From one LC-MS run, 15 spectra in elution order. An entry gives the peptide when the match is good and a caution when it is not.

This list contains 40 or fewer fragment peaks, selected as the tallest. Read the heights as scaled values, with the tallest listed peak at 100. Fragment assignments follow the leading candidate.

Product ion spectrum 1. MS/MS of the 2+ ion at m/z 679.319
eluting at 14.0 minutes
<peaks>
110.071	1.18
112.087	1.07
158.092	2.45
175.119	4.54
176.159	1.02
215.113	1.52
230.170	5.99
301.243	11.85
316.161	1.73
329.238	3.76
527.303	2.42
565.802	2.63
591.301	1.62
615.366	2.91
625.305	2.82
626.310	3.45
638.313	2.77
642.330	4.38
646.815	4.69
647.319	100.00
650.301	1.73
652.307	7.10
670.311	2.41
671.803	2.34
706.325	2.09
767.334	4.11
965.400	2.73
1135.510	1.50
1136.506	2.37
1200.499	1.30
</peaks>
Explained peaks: y1 +R at 175.119 | y6 at 652.307 | y7 +D at 767.334 | b1 +[TMT6plex]-V at 329.238 | b3 +M[Oxidation]D at 591.301 | b4 +D at 706.325 | y1-17 at 158.092 | y2-17 at 215.113 | y3-17 at 316.161 | y9-64 at 965.400 | b3-64 at 527.303 | b4-64 at 642.330 | a1 at 301.243 | p-64^2 at 647.319 | p-18^2 at 670.311 | immonium R-17 at 112.087 | intact tag at 230.170
Best match: [TMT6plex]-VM[Oxidation]DDMTSTGR - 0.90
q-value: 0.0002
Species: Oceanidesulfovibrio marinus
Neutral mass: 1356.623 Da

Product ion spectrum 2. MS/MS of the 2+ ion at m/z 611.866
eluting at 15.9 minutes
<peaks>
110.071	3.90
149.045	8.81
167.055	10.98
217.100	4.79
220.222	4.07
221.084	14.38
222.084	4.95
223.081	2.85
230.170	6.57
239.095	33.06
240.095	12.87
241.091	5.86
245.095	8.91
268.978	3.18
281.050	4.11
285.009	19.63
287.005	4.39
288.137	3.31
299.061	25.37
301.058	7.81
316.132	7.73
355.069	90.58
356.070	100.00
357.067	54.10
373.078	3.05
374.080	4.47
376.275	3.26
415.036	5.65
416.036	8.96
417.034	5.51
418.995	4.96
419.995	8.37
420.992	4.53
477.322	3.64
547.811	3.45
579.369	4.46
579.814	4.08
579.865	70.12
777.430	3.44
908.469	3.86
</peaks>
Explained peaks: y1 +K[TMT6plex] at 376.275 | p-64^2 at 579.865 | intact tag at 230.170
Best match: [TMT6plex]-M[Oxidation]AVVSNK[TMT6plex] - 0.60
Neutral mass: 1221.717 Da

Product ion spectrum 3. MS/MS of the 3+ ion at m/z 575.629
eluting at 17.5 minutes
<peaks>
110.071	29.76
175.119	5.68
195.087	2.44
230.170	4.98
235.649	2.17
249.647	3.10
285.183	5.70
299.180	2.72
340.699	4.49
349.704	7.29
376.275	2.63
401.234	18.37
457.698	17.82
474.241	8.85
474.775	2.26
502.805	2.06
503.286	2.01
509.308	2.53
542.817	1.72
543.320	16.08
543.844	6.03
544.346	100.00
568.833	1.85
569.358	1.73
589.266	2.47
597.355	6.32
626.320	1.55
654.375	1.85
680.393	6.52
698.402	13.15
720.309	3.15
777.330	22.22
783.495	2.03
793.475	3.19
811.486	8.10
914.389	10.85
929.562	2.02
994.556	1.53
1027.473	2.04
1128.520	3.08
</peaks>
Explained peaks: y1 +R at 175.119 | y4 +NGQ at 474.241 | y5 +D at 589.266 | y6 +M at 720.309 | y7 +G at 777.330 | y8 +H at 914.389 | y8^2 at 457.698 | y9 +I at 1027.473 | y10 +T at 1128.520 | b2 +[TMT6plex]-GN at 401.234 | b4 +PV at 597.355 | b5 +T at 698.402 | b6 +I at 811.486 | b7^2 +H at 474.775 | b8^2 +G at 503.286 | b10^2 +MD at 626.320 | b5-18 at 680.393 | b6-18 at 793.475 | a4 at 569.358 | a6 at 783.495 | int. HG at 195.087 | immonium H at 110.071 | intact tag at 230.170
Best match: [TMT6plex]-GNPVTIHGMDNGQR - 0.99
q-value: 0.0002
Neutral mass: 1723.865 Da

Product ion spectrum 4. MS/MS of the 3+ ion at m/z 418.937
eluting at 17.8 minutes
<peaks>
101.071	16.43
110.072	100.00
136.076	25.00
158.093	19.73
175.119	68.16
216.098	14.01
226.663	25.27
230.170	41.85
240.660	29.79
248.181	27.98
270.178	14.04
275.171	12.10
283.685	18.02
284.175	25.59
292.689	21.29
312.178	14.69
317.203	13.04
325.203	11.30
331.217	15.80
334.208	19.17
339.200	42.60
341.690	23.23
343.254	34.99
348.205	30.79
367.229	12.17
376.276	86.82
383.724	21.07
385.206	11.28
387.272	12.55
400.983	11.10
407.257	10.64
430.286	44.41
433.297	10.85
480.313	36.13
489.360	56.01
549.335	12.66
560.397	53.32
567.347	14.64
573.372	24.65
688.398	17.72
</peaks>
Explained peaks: y1 +K[TMT6plex] at 376.276 | y2 +L at 489.360 | y3 +A at 560.397 | b1 +[TMT6plex]-L at 343.254 | b2 +H at 480.313 | b2^2 at 240.660 | b3 +S at 567.347 | b3^2 at 284.175 | b4^2 +Q at 348.205 | b5^2 +A at 383.724 | b3-18 at 549.335 | b3-18^2 at 275.171 | b4-18^2 at 339.200 | int. SQ at 216.098 | immonium Q at 101.071 | immonium H at 110.072 | intact tag at 230.170
Best match: [TMT6plex]-LHSQALK[TMT6plex] - 0.99
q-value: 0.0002
Species: Oceanidesulfovibrio marinus
Neutral mass: 1253.789 Da

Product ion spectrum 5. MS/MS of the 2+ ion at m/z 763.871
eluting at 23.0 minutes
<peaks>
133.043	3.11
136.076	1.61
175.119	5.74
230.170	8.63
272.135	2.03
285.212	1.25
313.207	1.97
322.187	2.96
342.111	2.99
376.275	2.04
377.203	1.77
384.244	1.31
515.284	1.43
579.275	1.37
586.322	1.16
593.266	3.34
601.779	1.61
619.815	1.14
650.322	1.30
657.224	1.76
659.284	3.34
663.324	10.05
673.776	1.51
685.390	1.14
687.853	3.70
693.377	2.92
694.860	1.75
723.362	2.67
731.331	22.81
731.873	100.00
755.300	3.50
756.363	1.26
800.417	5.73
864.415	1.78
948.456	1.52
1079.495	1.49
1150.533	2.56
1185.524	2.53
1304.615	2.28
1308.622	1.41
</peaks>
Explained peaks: y1 +R at 175.119 | y5 at 663.324 | y8 +AVD at 948.456 | y9 +M at 1079.495 | y10 +A at 1150.533 | b1 +[TMT6plex]-M[Oxidation] at 377.203 | b4 +AMA at 650.322 | b6 +VD at 864.415 | y2-17 at 272.135 | b2-64 at 384.244 | b3-64 at 515.284 | b4-64 at 586.322 | b5-64 at 685.390 | b6-64 at 800.417 | p-64^2 at 731.873 | immonium C(cam) at 133.043 | intact tag at 230.170
Best match: [TMT6plex]-M[Oxidation]AMAVDC[Carbamidomethyl]TLNR - 0.90
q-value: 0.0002
Species: Oceanidesulfovibrio marinus
Neutral mass: 1525.727 Da

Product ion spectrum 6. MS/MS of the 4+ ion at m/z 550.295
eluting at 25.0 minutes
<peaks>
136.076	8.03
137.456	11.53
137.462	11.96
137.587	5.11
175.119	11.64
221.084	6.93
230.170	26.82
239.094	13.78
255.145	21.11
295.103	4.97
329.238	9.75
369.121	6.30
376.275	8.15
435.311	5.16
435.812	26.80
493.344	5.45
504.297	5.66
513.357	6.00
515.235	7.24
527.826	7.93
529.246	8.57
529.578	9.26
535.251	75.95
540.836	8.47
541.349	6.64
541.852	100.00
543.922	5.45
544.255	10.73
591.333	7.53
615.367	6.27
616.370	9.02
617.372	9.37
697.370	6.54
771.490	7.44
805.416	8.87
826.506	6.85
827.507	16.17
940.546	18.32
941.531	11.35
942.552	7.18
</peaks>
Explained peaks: y1 +K[TMT6plex] at 376.275 | y8^2 at 697.370 | b3 +[TMT6plex]-PTY at 591.333 | b5 +VD at 805.416 | immonium Y at 136.076 | intact tag at 230.170
Best match: [TMT6plex]-PTYVDPAK[TMT6plex]C[Carbamidomethyl]DGC[Carbamidomethyl]K[TMT6plex] - 0.90
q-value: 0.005
Species: Oceanidesulfovibrio marinus
Neutral mass: 2197.151 Da

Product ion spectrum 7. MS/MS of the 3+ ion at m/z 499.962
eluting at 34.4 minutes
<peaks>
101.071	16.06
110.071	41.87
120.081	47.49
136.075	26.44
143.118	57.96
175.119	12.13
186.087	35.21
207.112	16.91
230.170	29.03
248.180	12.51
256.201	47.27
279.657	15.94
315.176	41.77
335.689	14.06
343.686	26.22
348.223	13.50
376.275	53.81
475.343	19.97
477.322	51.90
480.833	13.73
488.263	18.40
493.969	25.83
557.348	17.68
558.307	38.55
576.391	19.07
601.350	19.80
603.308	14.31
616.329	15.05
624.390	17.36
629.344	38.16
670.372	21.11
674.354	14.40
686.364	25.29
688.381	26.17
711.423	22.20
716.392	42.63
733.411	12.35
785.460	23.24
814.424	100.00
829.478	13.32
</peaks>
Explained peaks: y1 +K[TMT6plex] at 376.275 | y2 +T at 477.322 | y3 +F at 624.390 | y4 +S at 711.423 | b3 +[TMT6plex]-NGS at 488.263 | b4 +I at 601.350 | b5 +S at 688.381 | b5-18 at 670.372 | immonium F at 120.081 | intact tag at 230.170
Best match: [TMT6plex]-NGSISVSFTK[TMT6plex] - 0.99
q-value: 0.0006
Species: Oceanidesulfovibrio marinus
Neutral mass: 1496.864 Da

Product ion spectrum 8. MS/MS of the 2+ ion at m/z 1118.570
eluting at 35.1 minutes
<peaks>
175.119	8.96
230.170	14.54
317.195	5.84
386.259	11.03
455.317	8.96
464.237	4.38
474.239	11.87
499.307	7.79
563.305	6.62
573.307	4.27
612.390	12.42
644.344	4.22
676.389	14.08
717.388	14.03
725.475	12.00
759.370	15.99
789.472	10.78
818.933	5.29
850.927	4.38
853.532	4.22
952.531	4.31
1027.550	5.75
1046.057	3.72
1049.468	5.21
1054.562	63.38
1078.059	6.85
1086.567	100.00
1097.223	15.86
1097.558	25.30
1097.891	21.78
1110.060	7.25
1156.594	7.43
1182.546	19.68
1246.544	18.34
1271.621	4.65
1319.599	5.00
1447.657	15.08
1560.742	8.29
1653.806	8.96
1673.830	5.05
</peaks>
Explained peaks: y1 +R at 175.119 | y3 +AA at 317.195 | y7 at 717.388 | y10 +GC[Carbamidomethyl]D at 1049.468 | y13 +GNV at 1319.599 | y15 +GA at 1447.657 | y16 +I at 1560.742 | y17 +I at 1673.830 | b2 +[TMT6plex]-SM[Oxidation] at 464.237 | b3 +V at 563.305 | b4 +I at 676.389 | b5 +I at 789.472 | b3-64 at 499.307 | b4-64 at 612.390 | b5-64 at 725.475 | b7-64 at 853.532 | p-64^2 at 1086.567 | p-17^2 at 1110.060 | intact tag at 230.170
Best match: [TMT6plex]-SM[Oxidation]VIIGAGNVGC[Carbamidomethyl]DVATEAAR - 0.90
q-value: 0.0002
Neutral mass: 2235.125 Da

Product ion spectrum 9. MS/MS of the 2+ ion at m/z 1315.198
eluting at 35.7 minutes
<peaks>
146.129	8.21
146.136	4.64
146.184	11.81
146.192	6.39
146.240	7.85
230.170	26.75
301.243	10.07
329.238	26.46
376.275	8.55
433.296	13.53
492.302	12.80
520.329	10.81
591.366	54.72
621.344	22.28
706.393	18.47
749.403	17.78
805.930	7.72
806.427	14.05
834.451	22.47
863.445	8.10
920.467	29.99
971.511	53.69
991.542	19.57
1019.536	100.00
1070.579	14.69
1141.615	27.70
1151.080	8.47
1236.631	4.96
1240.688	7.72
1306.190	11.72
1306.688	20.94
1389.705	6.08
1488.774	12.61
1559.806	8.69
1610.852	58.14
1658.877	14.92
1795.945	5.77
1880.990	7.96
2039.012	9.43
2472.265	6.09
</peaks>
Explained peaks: y1 +K[TMT6plex] at 376.275 | y2 +G at 433.296 | y3 +S at 520.329 | y4 +A at 591.366 | y5 +D at 706.393 | y6 +Q at 834.451 | y7 +H at 971.511 | y8 +V at 1070.579 | y9 +A at 1141.615 | y10 +V at 1240.688 | y13 +PC[Carbamidomethyl]L at 1610.852 | y13^2 at 805.930 | y17 at 1880.990 | y20^2 +YEQ at 1151.080 | b1 +[TMT6plex]-V at 329.238 | b2 +Y at 492.302 | b3 +E at 621.344 | b4 +Q at 749.403 | b5 +G at 806.427 | b6 +G at 863.445 | b7 +G at 920.467 | b8 +V at 1019.536 | b11 +PC[Carbamidomethyl]L at 1389.705 | b12 +V at 1488.774 | b13 +A at 1559.806 | b14 +V at 1658.877 | b15 +H at 1795.945 | b17 +QD at 2039.012 | a1 at 301.243 | a8 at 991.542 | p-18^2 at 1306.190 | p-17^2 at 1306.688 | intact tag at 230.170
Best match: [TMT6plex]-VYEQGGGVPC[Carbamidomethyl]LVAVHQDASGK[TMT6plex] - 0.99
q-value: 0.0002
Species: Oceanidesulfovibrio marinus
Neutral mass: 2628.381 Da

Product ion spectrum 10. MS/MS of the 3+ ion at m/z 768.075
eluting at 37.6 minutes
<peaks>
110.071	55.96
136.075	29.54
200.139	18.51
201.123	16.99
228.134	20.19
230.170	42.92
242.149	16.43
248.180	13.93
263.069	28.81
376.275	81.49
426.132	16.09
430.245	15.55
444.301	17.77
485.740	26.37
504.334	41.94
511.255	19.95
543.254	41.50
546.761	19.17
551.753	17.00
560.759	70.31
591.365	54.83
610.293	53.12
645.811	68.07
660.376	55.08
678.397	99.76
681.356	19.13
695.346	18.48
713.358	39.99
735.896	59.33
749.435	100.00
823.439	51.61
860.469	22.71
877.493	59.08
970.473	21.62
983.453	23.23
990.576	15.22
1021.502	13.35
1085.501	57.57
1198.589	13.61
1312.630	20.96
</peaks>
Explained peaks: y1 +K[TMT6plex] at 376.275 | y2 +Q at 504.334 | y3 +S at 591.365 | y4 +S at 678.397 | y5 +A at 749.435 | y6 +Q at 877.493 | y7 +I at 990.576 | b2 +[TMT6plex]-TL at 444.301 | b4 +TD at 660.376 | b5 +Y at 823.439 | b6 +M[Oxidation] at 970.473 | b7 +D at 1085.501 | b8 +L at 1198.589 | b9 +N at 1312.630 | y6-17 at 860.469 | y6-18^2 at 430.245 | b7-64 at 1021.502 | int. LN-28 at 200.139 | int. LN at 228.134 | int. IQ at 242.149 | int. M[Oxidation]D at 263.069 | int. DYM[Oxidation] at 426.132 | immonium Y at 136.075 | intact tag at 230.170
Best match: [TMT6plex]-TLTDYM[Oxidation]DLNIQASSQK[TMT6plex] - 0.99
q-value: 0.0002
Species: Oceanidesulfovibrio marinus
Neutral mass: 2301.203 Da

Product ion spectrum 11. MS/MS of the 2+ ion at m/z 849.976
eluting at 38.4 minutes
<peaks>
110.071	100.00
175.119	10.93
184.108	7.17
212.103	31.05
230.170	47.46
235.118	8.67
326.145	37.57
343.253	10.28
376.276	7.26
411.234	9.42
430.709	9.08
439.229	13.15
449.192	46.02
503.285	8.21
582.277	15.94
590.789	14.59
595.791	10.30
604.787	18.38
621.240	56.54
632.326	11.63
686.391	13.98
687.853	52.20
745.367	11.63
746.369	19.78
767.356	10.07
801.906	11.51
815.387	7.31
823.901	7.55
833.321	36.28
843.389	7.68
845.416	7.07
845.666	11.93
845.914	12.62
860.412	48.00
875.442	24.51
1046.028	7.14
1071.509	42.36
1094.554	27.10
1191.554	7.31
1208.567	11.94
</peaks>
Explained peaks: y1 +K[TMT6plex] at 376.276 | b4 at 686.391 | intact tag at 230.170
Best match: [TMT6plex]-EIVDYQAAGFK[TMT6plex] - 0.60
Neutral mass: 1697.937 Da
Likely interfering peptide: [TMT6plex]-LC[Carbamidomethyl]ENNPNHPNNIFIDAIK[TMT6plex]PDGDNC[Carbamidomethyl]R, 4+, precursor 849.67. Ions: y1 at 175.119 | y3 at 449.192 | b2 at 503.285 | y5 at 621.240 | b3 at 632.326 | b4 at 746.369 | y7 at 833.321 | b5 at 860.412 | b7 at 1071.509 | b8 at 1208.567

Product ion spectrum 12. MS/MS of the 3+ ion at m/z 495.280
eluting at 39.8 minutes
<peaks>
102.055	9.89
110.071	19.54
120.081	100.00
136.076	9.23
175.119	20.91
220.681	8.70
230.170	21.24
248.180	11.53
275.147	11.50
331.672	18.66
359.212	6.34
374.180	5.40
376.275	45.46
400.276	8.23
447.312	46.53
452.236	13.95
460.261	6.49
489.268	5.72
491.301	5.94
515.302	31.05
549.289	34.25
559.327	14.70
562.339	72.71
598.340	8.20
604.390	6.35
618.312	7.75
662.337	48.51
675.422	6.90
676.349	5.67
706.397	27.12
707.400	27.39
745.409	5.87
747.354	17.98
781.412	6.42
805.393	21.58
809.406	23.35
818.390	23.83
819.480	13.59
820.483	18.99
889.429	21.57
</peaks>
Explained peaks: y1 +K[TMT6plex] at 376.275 | y2 +A at 447.312 | y3 +D at 562.339 | y4 +L at 675.422 | b2 +[TMT6plex]-AV at 400.276 | b3 +D at 515.302 | b4 +M[Oxidation] at 662.337 | b5 +F at 809.406 | b4-64 at 598.340 | b5-64 at 745.409 | a5 at 781.412 | immonium F at 120.081 | intact tag at 230.170
Best match: [TMT6plex]-AVDM[Oxidation]FLDAK[TMT6plex] - 0.99
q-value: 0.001
Species: Oceanidesulfovibrio marinus
Neutral mass: 1482.818 Da

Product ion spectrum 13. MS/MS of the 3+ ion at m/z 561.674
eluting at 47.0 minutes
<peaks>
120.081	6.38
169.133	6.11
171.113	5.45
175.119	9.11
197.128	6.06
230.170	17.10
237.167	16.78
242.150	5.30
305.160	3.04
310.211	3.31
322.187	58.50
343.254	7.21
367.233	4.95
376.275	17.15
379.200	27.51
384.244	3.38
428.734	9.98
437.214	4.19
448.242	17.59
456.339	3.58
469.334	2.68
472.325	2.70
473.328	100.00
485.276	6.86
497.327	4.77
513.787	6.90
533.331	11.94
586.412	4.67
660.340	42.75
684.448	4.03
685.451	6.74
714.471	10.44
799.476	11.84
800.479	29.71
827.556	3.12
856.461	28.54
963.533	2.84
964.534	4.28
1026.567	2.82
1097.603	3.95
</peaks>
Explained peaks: y1 +K[TMT6plex] at 376.275 | y2 +P at 473.328 | y2^2 at 237.167 | y3 +L at 586.412 | y5 +GA at 714.471 | y6 +L at 827.556 | b4 at 660.340 | b6 +PV at 856.461 | b8 +LG at 1026.567 | b9 +A at 1097.603 | int. VP-28 at 169.133 | int. LG at 171.113 | int. VP at 197.128 | int. LGA at 242.150 | int. PVL at 310.211 | int. PVLG at 367.233 | intact tag at 230.170
Best match: [TMT6plex]-DTDVPVLGALPK[TMT6plex] - 0.99
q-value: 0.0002
Species: Oceanidesulfovibrio marinus
Neutral mass: 1682.000 Da

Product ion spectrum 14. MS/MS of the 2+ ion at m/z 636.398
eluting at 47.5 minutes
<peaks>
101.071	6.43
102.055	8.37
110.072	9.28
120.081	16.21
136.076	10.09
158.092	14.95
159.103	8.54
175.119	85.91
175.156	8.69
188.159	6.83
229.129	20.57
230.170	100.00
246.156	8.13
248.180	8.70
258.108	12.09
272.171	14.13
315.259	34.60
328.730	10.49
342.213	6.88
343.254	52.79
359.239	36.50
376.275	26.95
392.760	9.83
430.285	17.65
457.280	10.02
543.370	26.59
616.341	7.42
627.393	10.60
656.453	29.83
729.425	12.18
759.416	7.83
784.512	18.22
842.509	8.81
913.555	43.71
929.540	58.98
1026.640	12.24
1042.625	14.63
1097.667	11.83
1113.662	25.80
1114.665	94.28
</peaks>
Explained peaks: y1 +R at 175.119 | y2 +A at 246.156 | y3 +I at 359.239 | y5 +QE at 616.341 | y6 +I at 729.425 | y7 +I at 842.509 | y8 +S at 929.540 | b1 +[TMT6plex]-I at 343.254 | b2 +S at 430.285 | b3 +I at 543.370 | b4 +I at 656.453 | b5 +Q at 784.512 | b6 +E at 913.555 | b7 +I at 1026.640 | b8 +A at 1097.667 | y1-17 at 158.092 | y2-17 at 229.129 | y3-17 at 342.213 | a1 at 315.259 | p-18^2 at 627.393 | int. QE at 258.108 | immonium Q at 101.071 | immonium E at 102.055 | intact tag at 230.170
Best match: [TMT6plex]-ISIIQEIAR - 0.99
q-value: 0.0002
Neutral mass: 1270.781 Da

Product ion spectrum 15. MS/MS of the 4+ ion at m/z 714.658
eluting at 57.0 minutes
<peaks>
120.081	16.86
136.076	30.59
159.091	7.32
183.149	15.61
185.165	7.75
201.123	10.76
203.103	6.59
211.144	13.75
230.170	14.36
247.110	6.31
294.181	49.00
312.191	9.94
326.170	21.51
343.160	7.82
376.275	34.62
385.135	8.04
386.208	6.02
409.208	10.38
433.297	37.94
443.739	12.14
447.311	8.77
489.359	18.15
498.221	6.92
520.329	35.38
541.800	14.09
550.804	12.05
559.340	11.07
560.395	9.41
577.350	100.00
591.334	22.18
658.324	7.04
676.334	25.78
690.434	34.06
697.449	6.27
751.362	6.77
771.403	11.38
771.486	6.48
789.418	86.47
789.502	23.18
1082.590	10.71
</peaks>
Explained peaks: y1 +K[TMT6plex] at 376.275 | y2 +G at 433.297 | y3 +S at 520.329 | y4 +G at 577.350 | y5 +L at 690.434 | y6 +V at 789.502 | b4 at 676.334 | b5 +L at 789.418 | y4-18 at 559.340 | y6-18 at 771.486 | b4-18 at 658.324 | b5-18 at 771.403 | b8-18 at 1082.590 | int. LP-28 at 183.149 | int. SL at 201.123 | int. LP at 211.144 | int. PIT-18 at 294.181 | int. PIT at 312.191 | int. PLD at 326.170 | int. VEN at 343.160 | intact tag at 230.170
Best match: [TMT6plex]-EETSLPITVVENPLDTVVLGSGK[TMT6plex] - 0.90
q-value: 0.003
Species: Oceanidesulfovibrio marinus
Neutral mass: 2854.603 Da

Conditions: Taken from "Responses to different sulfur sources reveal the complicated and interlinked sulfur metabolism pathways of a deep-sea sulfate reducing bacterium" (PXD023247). The specimen is from Oceanidesulfovibrio marinus. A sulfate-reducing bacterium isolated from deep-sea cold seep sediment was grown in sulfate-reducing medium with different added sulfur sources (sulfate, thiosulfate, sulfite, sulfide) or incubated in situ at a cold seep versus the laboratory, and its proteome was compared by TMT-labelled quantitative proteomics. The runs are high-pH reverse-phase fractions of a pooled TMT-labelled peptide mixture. Experimental condition: run type: fraction series; strain: CS1; material: cells. Enzymatic digestion was performed using trypsin. Run on Q Exactive Plus, fragmented with HCD.